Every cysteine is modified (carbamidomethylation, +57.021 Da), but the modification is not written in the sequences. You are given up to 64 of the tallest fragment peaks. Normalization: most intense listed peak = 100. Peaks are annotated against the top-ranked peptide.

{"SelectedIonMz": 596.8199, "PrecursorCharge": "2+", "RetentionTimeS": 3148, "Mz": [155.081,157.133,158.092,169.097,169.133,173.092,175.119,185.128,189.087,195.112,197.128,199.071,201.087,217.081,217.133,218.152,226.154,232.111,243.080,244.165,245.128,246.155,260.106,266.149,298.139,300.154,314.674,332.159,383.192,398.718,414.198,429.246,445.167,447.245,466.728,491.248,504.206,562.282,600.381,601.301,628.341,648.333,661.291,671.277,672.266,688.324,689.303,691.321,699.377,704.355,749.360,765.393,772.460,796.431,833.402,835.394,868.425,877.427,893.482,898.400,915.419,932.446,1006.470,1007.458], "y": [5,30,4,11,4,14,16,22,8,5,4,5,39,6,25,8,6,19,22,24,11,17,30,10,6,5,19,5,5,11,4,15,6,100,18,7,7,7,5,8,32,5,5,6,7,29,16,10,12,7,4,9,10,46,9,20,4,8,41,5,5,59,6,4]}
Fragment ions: [(175.119, "y_1 +R"), (246.155, "y_2 +A"), (628.341, "y_6"), (314.674, "y_6^2"), (699.377, "y_7 +A"), (796.431, "y_8 +P"), (398.718, "y_8^2"), (893.482, "y_9 +P"), (447.245, "y_9^2"), (201.087, "b_2 +AE"), (300.154, "b_3 +V"), (158.092, "y_1-17"), (173.092, "a_2"), (266.149, "int PPA"), (383.192, "int PGVE")]
Possible sequences:
1. AEVPPAPGVEAR (99%)
Formula: C52H85N15O17 | Monoisotopic mass: 1191.6248 Da | Precursor mass error: +0.4 ppm | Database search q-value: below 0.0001 | Precursor neutral mass: 1191.625 Da
Probably co-isolated: LAESVEASADAK (2+), giving b_2 185.128, y_5 491.248, y_6 562.282, y_7 691.321, y_9 877.427, y_10 1006.470

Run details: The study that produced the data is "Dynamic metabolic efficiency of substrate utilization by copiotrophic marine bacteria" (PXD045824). Organisms in this study: Alteromonas macleodii and Ruegeria pomeroyi DSS-3. Experimental condition: strain: DSS-3; material: cells; medium: acetate. Proteins were digested with trypsin. Spectra were acquired on Orbitrap Fusion.